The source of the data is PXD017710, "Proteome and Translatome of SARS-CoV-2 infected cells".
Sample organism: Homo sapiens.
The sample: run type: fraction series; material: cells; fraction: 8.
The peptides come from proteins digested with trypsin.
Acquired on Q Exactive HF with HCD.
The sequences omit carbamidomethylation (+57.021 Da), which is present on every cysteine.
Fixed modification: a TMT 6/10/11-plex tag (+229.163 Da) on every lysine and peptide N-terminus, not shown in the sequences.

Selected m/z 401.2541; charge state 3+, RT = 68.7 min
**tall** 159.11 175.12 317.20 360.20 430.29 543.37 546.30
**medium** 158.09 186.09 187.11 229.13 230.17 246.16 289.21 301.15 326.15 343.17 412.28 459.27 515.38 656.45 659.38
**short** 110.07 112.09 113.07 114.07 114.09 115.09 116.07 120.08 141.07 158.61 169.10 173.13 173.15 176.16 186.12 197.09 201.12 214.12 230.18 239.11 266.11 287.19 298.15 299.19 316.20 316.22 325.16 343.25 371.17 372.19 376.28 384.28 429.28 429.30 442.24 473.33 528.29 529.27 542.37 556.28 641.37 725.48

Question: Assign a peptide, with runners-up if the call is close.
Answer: SLLLSVNAR (prob. 99%)

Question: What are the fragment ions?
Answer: 175.12 (y1); 246.16 (y2); 360.20 (y3); 459.27 (y4); 546.30 (y5); 659.38 (y6); 317.20 (b1); 430.29 (b2); 543.37 (b3); 656.45 (b4); 158.09 (y1-NH3); 229.13 (y2-NH3); 343.17 (y3-NH3); 442.24 (y4-NH3); 528.29 (y5-H2O); 529.27 (y5-NH3); 641.37 (y6-H2O); 412.28 (b2-H2O); 725.48 (b5-H2O); 289.21 (a1); 515.38 (a3); 159.11 (internal SV-CO); 169.10 (internal SV-H2O); 173.13 (internal LS-CO); 186.09 (internal NA); 186.12 (internal VN-CO); 187.11 (internal SV); 201.12 (internal LS); 214.12 (internal VN); 301.15 (internal SVN); 372.19 (internal SVNA); 112.09 (imm R-NH3); 230.17 (cleaved tag)